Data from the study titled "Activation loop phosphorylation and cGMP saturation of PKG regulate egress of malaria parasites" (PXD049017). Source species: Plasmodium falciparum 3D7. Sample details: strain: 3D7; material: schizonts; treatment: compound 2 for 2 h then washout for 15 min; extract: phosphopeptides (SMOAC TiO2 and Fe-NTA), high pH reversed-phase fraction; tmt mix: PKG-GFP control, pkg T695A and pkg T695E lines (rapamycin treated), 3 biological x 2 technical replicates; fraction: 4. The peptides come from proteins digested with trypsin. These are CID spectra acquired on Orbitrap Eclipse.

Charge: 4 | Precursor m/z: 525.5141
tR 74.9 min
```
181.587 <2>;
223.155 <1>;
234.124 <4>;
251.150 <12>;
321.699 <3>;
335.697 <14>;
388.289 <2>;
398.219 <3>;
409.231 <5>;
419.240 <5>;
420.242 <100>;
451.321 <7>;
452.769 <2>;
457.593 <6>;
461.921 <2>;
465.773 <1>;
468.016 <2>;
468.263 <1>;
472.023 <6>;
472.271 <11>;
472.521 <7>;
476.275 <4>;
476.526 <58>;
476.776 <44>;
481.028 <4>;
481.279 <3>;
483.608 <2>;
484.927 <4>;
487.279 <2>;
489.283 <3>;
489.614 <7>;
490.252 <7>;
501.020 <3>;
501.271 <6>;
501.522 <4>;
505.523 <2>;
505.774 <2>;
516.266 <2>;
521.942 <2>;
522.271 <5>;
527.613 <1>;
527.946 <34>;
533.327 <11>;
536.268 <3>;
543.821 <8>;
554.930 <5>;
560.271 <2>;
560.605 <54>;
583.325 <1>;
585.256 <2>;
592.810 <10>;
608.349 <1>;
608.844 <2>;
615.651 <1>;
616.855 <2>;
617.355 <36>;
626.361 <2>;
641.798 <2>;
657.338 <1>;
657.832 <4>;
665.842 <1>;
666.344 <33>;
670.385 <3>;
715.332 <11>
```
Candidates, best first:
1. [TMTpro]-DIHFLS[Phospho]RNNS[Phospho]K[TMTpro] - 99%
Modifications: a TMTpro tag on the N-terminus, phosphorylation on S6, phosphorylation on S10 and a TMTpro tag on K11; Elemental formula: C73[13C]14H143N21[15N]4O30P2; Monoisotopic mass: 2098.0259 Da; Mass error: +0.7 ppm; Cleavages seen: 6 of 10; From protein: Uncharacterized protein (PF3D7_1356100, Q8IDE1); Residues: 340-350
Identified fragments: 223.155 (int. IH-CO); 251.150 (int. IH); 335.697 (b3(2+)); 398.219 (int. IHF); 409.231 (b4(2+)); 420.242 (b1); 451.321 (y1); 452.769 (y5-H3PO4(2+)); 465.773 (b5(2+)); 501.020 (precursor-H3PO4(4+)); 501.271 (precursor-H3PO4(4+)+i); 501.522 (precursor-H3PO4(4+)+2i); 533.327 (b2); 536.268 (y6-H3PO4(2+)); 560.605 (y10(3+)); 585.256 (y6(2+)); 592.810 (y7-H3PO4(2+)); 641.798 (y7(2+)); 666.344 (y8-H3PO4(2+)); 670.385 (b3); 715.332 (y8(2+))